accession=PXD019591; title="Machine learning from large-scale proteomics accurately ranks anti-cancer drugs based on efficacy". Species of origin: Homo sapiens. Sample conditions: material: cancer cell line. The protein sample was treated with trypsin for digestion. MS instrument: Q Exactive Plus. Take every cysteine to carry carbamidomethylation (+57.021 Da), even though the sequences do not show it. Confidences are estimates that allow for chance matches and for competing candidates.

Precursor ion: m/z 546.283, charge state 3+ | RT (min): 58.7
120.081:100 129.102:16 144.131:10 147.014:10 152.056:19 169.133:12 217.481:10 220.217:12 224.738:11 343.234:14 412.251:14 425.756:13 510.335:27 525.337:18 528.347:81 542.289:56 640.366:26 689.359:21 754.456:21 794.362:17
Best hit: KLANDFPLDLS[Phospho]PVK - 90%
PTMs: phosphorylation on S11
Chemical formula: C72H118N17O24P
Calculated monoisotopic mass: 1635.8273 Da
Share of listed intensity explained: 55%
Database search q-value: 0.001
Source protein: Zinc finger protein 462 (ZNF462, Q96JM2)
Protein positions: 678-691
Protein's organism: Homo sapiens
Neutral mass: 1635.827 Da
Stretches of unproven order: K1-D5, P7-S11, P12-K14
Interpreted peaks: 120.081 (immonium F), 129.102 (y(1)-18), 343.234 (y(3)), 412.251 (y(4)-98), 425.756 (y(8)-98^2+), 525.337 (y(5)-98), 542.289 (b(5)), 640.366 (y(6)-98), 689.359 (b(6))